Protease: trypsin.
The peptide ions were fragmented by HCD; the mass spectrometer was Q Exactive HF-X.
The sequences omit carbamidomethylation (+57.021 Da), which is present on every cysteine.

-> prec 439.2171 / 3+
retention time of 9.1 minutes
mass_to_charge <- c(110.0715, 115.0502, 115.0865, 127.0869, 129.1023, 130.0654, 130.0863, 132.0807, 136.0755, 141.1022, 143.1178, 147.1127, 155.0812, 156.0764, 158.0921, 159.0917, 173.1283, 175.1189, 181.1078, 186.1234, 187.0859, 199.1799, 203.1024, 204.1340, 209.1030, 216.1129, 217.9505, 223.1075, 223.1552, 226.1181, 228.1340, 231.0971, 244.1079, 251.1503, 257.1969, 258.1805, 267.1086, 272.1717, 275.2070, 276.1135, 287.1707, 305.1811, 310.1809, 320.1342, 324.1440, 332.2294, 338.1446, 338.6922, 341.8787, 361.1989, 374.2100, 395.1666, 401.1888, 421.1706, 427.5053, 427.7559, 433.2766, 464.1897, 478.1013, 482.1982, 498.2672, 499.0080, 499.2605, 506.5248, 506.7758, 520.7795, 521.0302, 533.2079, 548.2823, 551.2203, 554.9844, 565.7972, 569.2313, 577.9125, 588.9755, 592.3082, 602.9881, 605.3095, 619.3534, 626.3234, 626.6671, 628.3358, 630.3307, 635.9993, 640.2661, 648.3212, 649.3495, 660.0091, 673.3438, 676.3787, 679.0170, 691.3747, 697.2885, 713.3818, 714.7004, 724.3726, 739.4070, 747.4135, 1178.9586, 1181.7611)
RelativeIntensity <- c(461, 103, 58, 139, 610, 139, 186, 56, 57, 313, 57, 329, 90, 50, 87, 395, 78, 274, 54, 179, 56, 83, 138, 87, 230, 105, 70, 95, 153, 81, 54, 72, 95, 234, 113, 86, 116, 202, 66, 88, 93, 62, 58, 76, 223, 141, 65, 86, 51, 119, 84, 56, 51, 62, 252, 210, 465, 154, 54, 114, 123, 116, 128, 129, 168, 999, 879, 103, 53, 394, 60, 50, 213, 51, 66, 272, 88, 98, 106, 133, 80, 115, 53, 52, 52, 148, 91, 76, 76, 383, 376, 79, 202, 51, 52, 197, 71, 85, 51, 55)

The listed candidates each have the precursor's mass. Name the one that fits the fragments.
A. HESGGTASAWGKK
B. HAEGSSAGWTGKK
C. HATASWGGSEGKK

B, that is, HAEGSSAGWTGKK. Matched fragment ions of the b and y series: 10 for A, 17 for B and 4 for C.

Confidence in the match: 99%
Fragment matches: 129.1023 [y1-H2O+] | 433.2766 [y4+] | 110.0715 [H immonium] | 159.0917 [W immonium] | 551.2203 [b6-H2O+] | 676.3787 [y6+] | 147.1127 [y1+] | 209.1030 [b2+] | 569.2313 [b6+] | 697.2885 [b8+] | 130.0863 [y1-NH3+] | 464.1897 [b5-H2O+] | 332.2294 [y3+] | 482.1982 [b5+] | 257.1969 [y2-H2O+] | 619.3534 [y5+] | 287.1707 [int(TGK)] | 276.1135 [b6-H2O++] | 338.6922 [y6++] | 258.1805 [y2-NH3+] | 747.4135 [y7+] | 374.2100 [y7++] | 320.1342 [b3-H2O+] | 275.2070 [y2+] | 338.1446 [b3+] | 310.1809 [y5++] | 395.1666 [b4+] | 181.1078 [a2+] | 640.2661 [b7+]